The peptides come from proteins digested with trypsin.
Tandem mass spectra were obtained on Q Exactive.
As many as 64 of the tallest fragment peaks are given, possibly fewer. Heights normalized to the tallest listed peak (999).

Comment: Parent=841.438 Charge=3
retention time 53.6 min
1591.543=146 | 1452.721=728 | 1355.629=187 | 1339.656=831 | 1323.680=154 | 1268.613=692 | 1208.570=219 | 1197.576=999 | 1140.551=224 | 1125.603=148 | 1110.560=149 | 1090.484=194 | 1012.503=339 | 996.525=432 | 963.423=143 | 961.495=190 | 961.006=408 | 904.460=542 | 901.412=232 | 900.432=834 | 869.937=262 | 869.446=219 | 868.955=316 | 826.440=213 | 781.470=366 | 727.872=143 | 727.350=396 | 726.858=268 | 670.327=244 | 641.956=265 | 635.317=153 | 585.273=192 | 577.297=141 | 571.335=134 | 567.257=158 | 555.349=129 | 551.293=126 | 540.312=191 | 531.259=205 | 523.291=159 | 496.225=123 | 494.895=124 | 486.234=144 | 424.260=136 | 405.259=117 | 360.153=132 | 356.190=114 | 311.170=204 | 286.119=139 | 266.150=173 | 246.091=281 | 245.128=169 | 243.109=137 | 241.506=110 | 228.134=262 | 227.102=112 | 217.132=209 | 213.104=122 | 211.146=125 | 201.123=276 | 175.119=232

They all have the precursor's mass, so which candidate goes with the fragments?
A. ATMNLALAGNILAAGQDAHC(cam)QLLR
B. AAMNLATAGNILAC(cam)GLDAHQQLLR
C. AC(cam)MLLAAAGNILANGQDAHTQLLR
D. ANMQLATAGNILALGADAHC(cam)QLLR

Choice A, ATMNLALAGNILAAGQDAHC(cam)QLLR. The counts of b and y ions that match are 15 for A, 1 for B, 2 for C and 4 for D.

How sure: 0.99
Labelled peaks: y1 at 175.119; internal-NL at 228.134; internal-AGN at 243.109; internal-MN at 246.091; b3-H2O at 286.119; internal-LAGN at 356.190; b5 at 531.259; b6-NH3 at 585.273; y12^2+ at 670.327; y13^2+ at 726.858; y6 at 826.440; y16^2+ at 868.955; y17^2+ at 904.460; y18^2+ at 961.006; y19^2+ at 996.525; y8 at 1012.503; y9 at 1140.551; y10 at 1197.576; y11 at 1268.613; y12 at 1339.656; y13 at 1452.721